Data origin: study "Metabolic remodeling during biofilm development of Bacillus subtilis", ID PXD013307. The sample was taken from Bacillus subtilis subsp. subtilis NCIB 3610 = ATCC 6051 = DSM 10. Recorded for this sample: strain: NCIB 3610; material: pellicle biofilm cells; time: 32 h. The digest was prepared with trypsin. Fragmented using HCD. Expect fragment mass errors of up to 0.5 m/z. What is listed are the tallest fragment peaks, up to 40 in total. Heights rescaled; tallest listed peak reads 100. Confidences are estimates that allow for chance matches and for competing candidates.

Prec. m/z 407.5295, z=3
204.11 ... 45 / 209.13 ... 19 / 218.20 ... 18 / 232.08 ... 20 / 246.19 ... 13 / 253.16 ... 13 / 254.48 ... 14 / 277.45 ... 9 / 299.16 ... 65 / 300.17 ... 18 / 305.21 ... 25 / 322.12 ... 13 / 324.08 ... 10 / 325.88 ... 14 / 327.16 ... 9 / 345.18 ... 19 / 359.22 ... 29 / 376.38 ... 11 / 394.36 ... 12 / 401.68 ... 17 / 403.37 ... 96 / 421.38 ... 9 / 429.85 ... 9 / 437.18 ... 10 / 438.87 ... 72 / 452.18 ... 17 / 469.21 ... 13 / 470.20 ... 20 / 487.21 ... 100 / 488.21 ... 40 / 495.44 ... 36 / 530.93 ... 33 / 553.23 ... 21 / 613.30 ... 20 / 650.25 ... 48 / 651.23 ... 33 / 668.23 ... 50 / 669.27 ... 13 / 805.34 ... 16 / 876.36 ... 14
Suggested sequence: C(cam)ALAHDTFSAK [secure]
Formula: C52H81N15O17S
Theoretical neutral mass: 1219.5656 Da
Bonds covered: 7 of 10
Protein match: Putative sugar phosphate isomerase YwlF (ywlF, P39156)
Position in protein: 84-94
Species: Bacillus subtilis
Measured neutral mass: 1219.567 Da
Order taken from the database: H5-T7, A10-K11
Identified fragments: 204.11 -> a2, 218.20 -> y2, 232.08 -> b2, 277.45 -> y5++ or b5++, 305.21 -> y3, 327.16 -> b3-H2O, 345.18 -> b3, 401.68 -> parent-H2O+++, 403.37 -> y7++, 429.85 -> y8-H2O++, 438.87 -> y8++, 452.18 -> y4, 495.44 -> y9++, 530.93 -> y10++, 553.23 -> y5 or b5, 650.25 -> b6-H2O or y6-H2O, 668.23 -> b6 or y6, 805.34 -> y7, 876.36 -> y8